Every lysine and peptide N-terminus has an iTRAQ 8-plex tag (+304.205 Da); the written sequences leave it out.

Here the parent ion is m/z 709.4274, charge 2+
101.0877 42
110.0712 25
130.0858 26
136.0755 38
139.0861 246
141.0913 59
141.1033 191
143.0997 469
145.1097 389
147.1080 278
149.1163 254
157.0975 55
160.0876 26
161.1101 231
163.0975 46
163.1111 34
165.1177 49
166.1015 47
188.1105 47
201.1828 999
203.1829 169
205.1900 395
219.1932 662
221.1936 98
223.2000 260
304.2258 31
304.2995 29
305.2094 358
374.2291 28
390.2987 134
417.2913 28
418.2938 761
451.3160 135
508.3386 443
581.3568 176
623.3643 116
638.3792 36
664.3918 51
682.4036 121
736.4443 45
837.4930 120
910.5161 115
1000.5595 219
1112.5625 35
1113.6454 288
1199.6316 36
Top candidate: IYTLDGK (confidence 70%); LYTLDGK (confidence 30%)
Measured neutral mass: 1416.840 Da
Matched peaks (top candidate):
418.2938: b1
508.3386: y2
305.2094: cleaved tag
1000.5595: y6
581.3568: b2
451.3160: y1
390.2987: a1
682.4036: b3
837.4930: y5
623.3643: y3
910.5161: b5
664.3918: b3-H2O
736.4443: y4
136.0755: immonium Y

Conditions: The sample under study is from Acanthochromis polyacanthus. Conditions of this sample: material: whole brain; time: juvenile, 5 weeks old; extract: protein, tryptic peptides, SCX fractionated; mixed channels: control and elevated CO2 (short-term, long-term, inter-generational) for sensitive and tolerant parental phenotypes. Protein digestion was performed with trypsin. Instrument for these spectra: Q Exactive HF.